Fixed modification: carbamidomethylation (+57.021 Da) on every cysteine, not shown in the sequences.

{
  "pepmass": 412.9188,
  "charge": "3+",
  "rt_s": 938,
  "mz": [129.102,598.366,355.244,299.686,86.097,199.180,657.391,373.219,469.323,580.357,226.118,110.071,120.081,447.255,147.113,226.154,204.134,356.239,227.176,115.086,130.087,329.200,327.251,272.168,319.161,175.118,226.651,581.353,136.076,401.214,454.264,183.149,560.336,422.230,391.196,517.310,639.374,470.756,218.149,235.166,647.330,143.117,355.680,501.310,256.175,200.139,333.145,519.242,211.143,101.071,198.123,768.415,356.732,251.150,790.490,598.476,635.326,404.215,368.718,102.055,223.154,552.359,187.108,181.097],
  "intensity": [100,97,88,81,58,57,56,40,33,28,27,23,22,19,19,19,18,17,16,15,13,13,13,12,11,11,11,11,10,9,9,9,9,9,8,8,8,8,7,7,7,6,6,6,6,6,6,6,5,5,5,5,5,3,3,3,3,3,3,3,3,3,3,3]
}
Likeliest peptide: RVVPQPIKDGK
Estimated confidence: 99%
Modified residues: none
Elemental formula: C55H97N17O15
Mass error: -0.4 ppm
Explained intensity: 47%
Bond coverage: 9 of 10
From protein: Carboxylesterase type B domain-containing protein (100121165, A0A7M7G691)
Residues: 241-251
Species: Nasonia vitripennis
Stretches of unproven order: R1-V2
Explained peaks: y1-H2O 129.102 | b3 355.244 | imm(L/I) 86.097 | y6 657.391 | b5 580.357 | b2-NH3^2 120.081 | y4 447.255 | y1 147.113 | y2 204.134 | y1-NH3 130.087 | y6^2 329.200 | a3 327.251 | y3 319.161 | b4^2 226.651 | PIKD internal 454.264 | y5 560.336 | b9^2 517.310 | y6-H2O 639.374 | b2 256.175 | imm(Q) 101.071 | y7-NH3 768.415 | b7 790.490 | a5 552.359 | y2-NH3 187.108
Looks chimeric with: FKDPVKDGEAK, charge 3, m/z 411.89; its peaks: y2 218.149 | b3 391.196 | y4 404.215 | y5 519.242 | y6 647.330

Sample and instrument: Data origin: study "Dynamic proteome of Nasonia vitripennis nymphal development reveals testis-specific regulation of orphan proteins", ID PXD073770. Taxon: Nasonia vitripennis. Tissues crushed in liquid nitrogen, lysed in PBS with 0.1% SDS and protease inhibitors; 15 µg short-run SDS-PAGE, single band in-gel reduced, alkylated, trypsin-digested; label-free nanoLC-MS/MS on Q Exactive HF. The proteins underwent trypsin digestion. Data were collected on Q Exactive HF.